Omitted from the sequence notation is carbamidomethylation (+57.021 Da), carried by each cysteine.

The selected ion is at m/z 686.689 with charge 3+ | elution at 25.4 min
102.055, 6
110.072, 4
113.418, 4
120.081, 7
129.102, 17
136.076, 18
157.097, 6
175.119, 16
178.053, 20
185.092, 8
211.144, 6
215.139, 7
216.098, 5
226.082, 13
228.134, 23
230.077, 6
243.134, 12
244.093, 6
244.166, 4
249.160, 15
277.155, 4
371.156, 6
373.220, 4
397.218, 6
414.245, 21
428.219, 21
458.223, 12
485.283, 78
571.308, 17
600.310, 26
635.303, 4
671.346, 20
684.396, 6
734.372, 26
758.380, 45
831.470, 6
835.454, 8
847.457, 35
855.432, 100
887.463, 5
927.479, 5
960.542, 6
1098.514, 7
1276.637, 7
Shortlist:
#1 YIKDDVILNEPSADAPAAR, probability 99%
Modified residues: none
Elemental formula: C90H144N24O31
Matched intensity: 79%
Bond coverage: 12 of 18
From protein: Integral membrane protein 2B (Itm2b, O89051)
Position in protein: 93-111
Taxon: Mus musculus
Neutral mass: 2057.045 Da
Order not shown by the fragments: Y1-I2, K3-D5, N9-E10, P16-A18
Fragment assignments: 102.06 immonium E, 136.08 immonium Y, 157.10 internal PS-28, 175.12 y1, 185.09 internal PS, 216.10 internal NE-28, 226.08 internal NE-18, 228.13 internal LN, 244.09 internal NE, 249.16 a2, 277.16 b2, 371.16 internal PSAD, 397.22 y4-17, 414.25 y4, 428.22 y9^2+, 458.22 internal KDDV, 485.28 y5, 600.31 y6, 635.30 b5, 671.35 y7, 734.37 b6, 758.38 y8, 847.46 b7, 855.43 y9, 960.54 b8, 1098.51 y11

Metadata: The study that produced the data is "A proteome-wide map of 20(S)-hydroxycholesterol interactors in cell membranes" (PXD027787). The sample was taken from Mus musculus. Conditions of this sample: strain: NIH3T3; material: cell lysate; extract: biotinylated 20(S)-hydroxycholesterol probe pulldown. Proteolytic enzyme: trypsin. The technique used to fragment the peptides was HCD.